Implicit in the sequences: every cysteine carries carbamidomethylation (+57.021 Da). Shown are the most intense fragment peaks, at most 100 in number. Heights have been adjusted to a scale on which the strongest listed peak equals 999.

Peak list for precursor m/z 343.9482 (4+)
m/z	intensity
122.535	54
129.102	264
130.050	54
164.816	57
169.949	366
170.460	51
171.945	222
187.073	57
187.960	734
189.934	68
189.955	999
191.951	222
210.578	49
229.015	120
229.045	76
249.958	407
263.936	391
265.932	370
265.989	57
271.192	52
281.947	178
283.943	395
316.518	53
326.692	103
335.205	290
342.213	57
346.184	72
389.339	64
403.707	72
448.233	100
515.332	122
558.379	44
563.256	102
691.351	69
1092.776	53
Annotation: y3 +IRC 448.233; y4 +D 563.256; y5 +K 691.351; y5^2 346.184; b3 +KNV 342.213
Match: KNVLINKDIRC, probability 90%
PTMs: only the fixed ones; Elemental formula: C58H105N19O17S; Calculated mass: 1371.7657 Da; Share of listed intensity explained: 6%; Bonds covered: 4 of 10; Protein: Calreticulin (CALR, P27797); Organism: Homo sapiens; Order not fixed by the main ion series: K1-V3, L4-N6, I9-C11

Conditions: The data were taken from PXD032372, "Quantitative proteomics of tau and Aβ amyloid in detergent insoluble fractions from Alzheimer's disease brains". Sample organism: Homo sapiens. The peptides result from digestion with Lys-N. Mass spectrometer: Orbitrap Eclipse. Fragmentation method: HCD.